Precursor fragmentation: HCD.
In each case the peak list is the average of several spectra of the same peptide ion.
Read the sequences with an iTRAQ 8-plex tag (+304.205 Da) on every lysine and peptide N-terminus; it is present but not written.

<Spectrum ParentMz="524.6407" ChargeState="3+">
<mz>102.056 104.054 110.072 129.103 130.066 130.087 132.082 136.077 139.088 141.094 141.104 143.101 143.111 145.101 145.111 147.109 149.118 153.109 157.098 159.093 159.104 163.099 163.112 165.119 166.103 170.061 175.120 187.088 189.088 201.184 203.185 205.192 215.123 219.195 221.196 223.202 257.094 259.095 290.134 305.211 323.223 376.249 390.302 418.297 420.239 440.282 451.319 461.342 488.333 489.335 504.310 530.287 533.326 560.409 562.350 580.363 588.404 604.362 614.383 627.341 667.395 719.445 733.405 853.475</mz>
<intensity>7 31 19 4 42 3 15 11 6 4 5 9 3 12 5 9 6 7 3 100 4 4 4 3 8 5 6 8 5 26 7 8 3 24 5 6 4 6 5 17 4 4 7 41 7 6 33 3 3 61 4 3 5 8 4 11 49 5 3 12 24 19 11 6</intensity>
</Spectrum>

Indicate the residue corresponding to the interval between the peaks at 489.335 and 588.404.
Between the peaks lies a gap of 99.069, matching valine (V), for which the residue mass is 99.068.

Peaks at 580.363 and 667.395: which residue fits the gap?
The distance between the peaks is 87.032, which fits the residue mass of serine (S), 87.032.

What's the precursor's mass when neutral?
That works out to 1570.900 Da: (m/z − 1.00728) × 3.

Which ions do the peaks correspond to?
451.32 y1 | 580.36 y2 | 667.40 y3 | 853.48 y4 | 418.30 b1 | 489.34 b2 | 588.40 b3 | 719.45 b4 | 562.35 y2-H2O | 390.30 a1 | 461.34 a2 | 560.41 a3 | 102.06 imm E | 104.05 imm M | 159.09 imm W | 305.21 cleaved tag

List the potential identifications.
IAVMWSEK
Estimated confidence: 99%

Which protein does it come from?
Inhibitor of vertebrate lysozyme (ivy, P0AD59), residues 95 to 102.

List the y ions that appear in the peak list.
y1, y2, y3 and y4.

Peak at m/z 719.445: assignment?
The signal at m/z 719.445 is annotated b4: the first 4 residues (IAVM), charge 1+.